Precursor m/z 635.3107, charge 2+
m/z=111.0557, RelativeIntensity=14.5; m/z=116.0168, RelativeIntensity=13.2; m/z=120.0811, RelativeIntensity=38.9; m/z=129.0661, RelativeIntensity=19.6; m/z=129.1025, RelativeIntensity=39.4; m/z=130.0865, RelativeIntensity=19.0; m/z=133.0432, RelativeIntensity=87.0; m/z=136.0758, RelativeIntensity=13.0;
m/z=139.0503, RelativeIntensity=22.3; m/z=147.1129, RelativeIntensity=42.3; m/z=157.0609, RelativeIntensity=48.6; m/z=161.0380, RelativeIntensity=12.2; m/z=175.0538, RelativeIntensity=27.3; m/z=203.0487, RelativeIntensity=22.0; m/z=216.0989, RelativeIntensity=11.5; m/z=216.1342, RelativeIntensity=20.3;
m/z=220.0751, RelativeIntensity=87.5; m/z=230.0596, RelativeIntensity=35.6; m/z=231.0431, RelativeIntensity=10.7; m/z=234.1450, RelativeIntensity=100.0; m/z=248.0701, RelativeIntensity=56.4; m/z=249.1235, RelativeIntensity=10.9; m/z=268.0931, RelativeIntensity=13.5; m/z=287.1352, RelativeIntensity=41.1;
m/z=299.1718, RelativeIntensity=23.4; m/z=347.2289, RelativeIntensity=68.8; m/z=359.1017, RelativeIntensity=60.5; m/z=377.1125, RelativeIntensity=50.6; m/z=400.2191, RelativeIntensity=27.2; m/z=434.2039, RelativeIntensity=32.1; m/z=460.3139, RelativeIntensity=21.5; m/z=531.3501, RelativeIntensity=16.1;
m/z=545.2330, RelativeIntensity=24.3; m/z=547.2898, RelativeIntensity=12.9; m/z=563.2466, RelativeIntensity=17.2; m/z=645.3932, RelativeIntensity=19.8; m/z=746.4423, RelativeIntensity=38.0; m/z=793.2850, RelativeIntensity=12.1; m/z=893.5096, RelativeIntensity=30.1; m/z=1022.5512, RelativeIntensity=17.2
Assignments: y1 147.11 | y2 234.15 | y3 347.23 | y4 460.31 | y5 531.35 | y6 645.39 | y7 746.44 | y8 893.51 | y9 1022.55 | b2 248.07 | b3 377.11 | y1-H2O 129.10 | y1-NH3 130.09 | y2-H2O 216.13 | b2-H2O 230.06 | b3-H2O 359.10 | b7-NH3 793.29 | a1 133.04 | a2 220.08 | internal-TN 216.10 | internal-FT 249.12 | internal-TNA 287.14 | internal-NAI 299.17 | internal-TNAI 400.22 | internal-FTNA 434.20 | imm F 120.08
Peptide call: C[+57.0215]SEFTNAIISK
Estimated probability: 0.99
Molecular formula: C54H88N14O19S
Error: -0.2 ppm
Intensity explained: 79%
Cleavages seen: 9 of 10
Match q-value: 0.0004

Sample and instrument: Species in the dataset: Spodoptera frugiperda and Trichoplusia ni. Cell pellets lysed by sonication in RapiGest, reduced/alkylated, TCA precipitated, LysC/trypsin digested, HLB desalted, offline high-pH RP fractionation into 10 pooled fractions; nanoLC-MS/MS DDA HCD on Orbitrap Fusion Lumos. Experimental condition: strain: Sf21; material: cells; extract: tryptic peptides, high pH reversed-phase prefractionated; method: MaxQuant Andromeda peak list, HCD FTMS. Proteins were digested with trypsin. Note that fragments of known charge are reported as if singly charged.